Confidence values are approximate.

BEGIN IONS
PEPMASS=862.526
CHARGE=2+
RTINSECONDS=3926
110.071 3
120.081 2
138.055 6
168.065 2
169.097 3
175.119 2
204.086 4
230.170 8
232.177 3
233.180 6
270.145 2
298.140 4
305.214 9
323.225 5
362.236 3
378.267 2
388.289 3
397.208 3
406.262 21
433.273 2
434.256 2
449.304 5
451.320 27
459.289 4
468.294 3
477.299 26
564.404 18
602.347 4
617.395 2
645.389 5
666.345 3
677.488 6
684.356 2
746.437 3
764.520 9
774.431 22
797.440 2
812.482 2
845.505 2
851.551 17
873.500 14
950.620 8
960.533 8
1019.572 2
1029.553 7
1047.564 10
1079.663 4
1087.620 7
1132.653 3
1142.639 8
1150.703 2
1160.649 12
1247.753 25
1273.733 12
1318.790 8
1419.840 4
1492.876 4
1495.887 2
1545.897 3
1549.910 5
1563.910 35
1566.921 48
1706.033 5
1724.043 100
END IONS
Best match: [+304.2071]-TAPAEVSSIIK[+304.2071]
Estimated probability: 99%
Elemental formula: C65[13C]14H136N14[15N]4O23
Monoisotopic mass: 1723.0377 Da
Matched intensity: 70%
Bonds covered: 10 of 10
Peaks accounted for: {"169.10": "int(AP)", "298.14": "int(PAE)", "305.21": "cleaved tag", "378.27": "a_1", "397.21": "int(PAEV)", "406.26": "b_1", "449.30": "a_2", "451.32": "y_1", "459.29": "b_2-H2O", "477.30": "b_2", "564.40": "y_2", "617.40": "a_4", "645.39": "b_4", "677.49": "y_3", "746.44": "a_5", "764.52": "y_4", "774.43": "b_5", "845.51": "a_6", "851.55": "y_5", "873.50": "b_6", "950.62": "y_6", "960.53": "b_7", "1019.57": "a_8", "1029.55": "b_8-H2O", "1047.56": "b_8", "1079.66": "y_7", "1132.65": "a_9", "1142.64": "b_9-H2O", "1150.70": "y_8", "1160.65": "b_9", "1247.75": "y_9", "1273.73": "b_10", "1318.79": "y_10", "1724.04": "p"}

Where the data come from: The sample was obtained from Rattus norvegicus. Sample details: material: hippocampus; time: aged (70 weeks old at start); tmt mix: ethanol gavage and water gavage rats; fraction: 17. Enzyme: trypsin. Note that the instrument was Q Exactive HF.